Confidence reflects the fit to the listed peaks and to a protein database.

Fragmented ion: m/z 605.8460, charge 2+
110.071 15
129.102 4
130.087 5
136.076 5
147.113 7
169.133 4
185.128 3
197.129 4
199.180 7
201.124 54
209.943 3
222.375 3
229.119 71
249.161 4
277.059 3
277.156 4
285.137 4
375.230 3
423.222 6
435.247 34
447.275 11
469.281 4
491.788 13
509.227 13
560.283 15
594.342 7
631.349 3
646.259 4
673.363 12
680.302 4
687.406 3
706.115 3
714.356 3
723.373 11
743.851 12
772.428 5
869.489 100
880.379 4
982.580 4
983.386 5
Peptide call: N[Deamidated]LLPVLHFEK [near certain]
Precursor mass error: +1.4 ppm
Bond coverage: 7 of 9
Protein match: F-box only protein 5 (FBXO5, Q9UKT4)
Location: 190-199
Species: Homo sapiens
Precursor neutral mass: 1209.677 Da
Fragment assignments: y7 869.489, b2 229.119, a2 201.124, y7++ 435.247, y4 560.283, immonium H 110.071, y8++ 491.788, y5 673.363, y1 147.113, internal PVLHF 594.342, y3 423.222, y6 772.428, y1-NH3 130.087, y1-H2O 129.102, internal HF 285.137, y8 982.580, internal PV-CO 169.133, internal PV 197.129

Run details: The sample under study is from Homo sapiens. The proteins were cleaved with trypsin. Ions fragmented via HCD.